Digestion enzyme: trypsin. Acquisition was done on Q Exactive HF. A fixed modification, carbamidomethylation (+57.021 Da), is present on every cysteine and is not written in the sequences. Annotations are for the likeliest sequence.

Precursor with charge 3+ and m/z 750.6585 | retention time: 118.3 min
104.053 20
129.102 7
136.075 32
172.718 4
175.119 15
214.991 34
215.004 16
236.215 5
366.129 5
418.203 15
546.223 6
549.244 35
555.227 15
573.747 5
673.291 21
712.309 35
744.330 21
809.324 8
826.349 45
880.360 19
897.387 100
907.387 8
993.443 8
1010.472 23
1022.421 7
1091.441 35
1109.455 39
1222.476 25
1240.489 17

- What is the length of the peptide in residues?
  The peptide is 19 residues long.

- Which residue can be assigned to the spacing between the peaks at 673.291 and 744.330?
  Here the gap is 71.039, a match for alanine (A) with its residue mass of 71.037.

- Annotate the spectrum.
  175.119 (y1 +R) | 418.203 (y3 +NE) | 549.244 (y4 +M) | 712.309 (y5 +Y) | 826.349 (y6 +N) | 897.387 (y7 +A) | 1010.472 (y8 +I) | 673.291 (b6) | 744.330 (b7 +A) | 907.387 (b8 +Y) | 1022.421 (b9 +D) | 1109.455 (b10 +S) | 555.227 (b10^2) | 1240.489 (b11 +M) | 809.324 (y6-NH3) | 880.360 (y7-NH3) | 993.443 (y8-NH3) | 1091.441 (b10-H2O) | 546.223 (b10-H2O^2) | 1222.476 (b11-H2O) | 366.129 (int. YDS) | 104.053 (immonium M) | 136.075 (immonium Y)

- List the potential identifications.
  AYEHTAAYDSMIANYMNER [99%]

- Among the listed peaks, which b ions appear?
  b6, b7, b8, b9, b10 and b11.

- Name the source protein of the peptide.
  Bifunctional purine biosynthesis protein PurH (purH, B9L973, Nautilia profundicola), residues 169 to 187.